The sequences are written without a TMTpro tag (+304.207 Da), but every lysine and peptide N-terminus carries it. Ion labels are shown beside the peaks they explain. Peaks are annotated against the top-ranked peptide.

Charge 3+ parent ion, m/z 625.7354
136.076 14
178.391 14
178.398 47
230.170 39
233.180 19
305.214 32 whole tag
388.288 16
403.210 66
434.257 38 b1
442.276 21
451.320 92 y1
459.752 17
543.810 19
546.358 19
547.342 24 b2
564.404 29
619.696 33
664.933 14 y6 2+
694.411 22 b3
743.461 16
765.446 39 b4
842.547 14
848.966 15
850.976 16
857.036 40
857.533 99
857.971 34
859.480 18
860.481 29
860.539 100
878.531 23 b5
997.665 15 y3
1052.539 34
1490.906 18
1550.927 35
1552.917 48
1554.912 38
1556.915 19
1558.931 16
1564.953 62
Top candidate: ELFAINKK
Assignment confidence: 99%
Elemental formula: C69[13C]21H150N14[15N]6O21 | Calculated monoisotopic mass: 1874.1811 Da | Mass error: +1.7 ppm | Matched intensity: 23% | Bonds covered: 6 of 7 | Source protein: V-type proton ATPase subunit B (VMA2, P16140) | Measured neutral mass: 1874.184 Da | Order not shown by the fragments: N6-K7

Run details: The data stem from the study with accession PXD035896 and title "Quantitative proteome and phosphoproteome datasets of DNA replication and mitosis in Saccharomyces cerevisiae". Sample species: Saccharomyces cerevisiae. Recorded for this sample: strain: W303; material: cells; genotype: wild type; medium: YEPD (yeast extract, peptone, glucose); method: TMT isobaric labelling. enzyme=trypsin. The data were collected using HCD fragmentation.